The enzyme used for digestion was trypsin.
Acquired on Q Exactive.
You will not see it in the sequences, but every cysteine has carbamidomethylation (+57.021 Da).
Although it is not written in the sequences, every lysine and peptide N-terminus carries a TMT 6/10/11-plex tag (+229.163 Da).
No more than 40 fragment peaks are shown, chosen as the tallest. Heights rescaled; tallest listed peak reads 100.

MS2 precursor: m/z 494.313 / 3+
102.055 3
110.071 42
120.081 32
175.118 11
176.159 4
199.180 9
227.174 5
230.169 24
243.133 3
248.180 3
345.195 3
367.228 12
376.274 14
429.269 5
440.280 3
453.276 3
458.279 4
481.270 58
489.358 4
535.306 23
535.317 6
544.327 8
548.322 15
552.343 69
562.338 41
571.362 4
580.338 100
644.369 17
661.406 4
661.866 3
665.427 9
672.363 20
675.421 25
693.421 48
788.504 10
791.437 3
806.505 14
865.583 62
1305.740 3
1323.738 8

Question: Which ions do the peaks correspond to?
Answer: imm(E) at 102.06 | imm(H) at 110.07 | int(LL-CO) at 199.18 | int(LL) at 227.17 | intact tag at 230.17 | int(LE) at 243.13 | b1 at 367.23 | y1 at 376.27 | a2 at 453.28 | b2 at 481.27 | y3-H2O at 544.33 | a3 at 552.34 | y3 at 562.34 | b3 at 580.34 | a4 at 665.43 | y4 at 675.42 | b4 at 693.42 | y5 at 788.50 | b5 at 806.51

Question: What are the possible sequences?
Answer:
1. HNVLLLEGK, 99%

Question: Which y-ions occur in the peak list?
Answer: y1, y3, y4 and y5.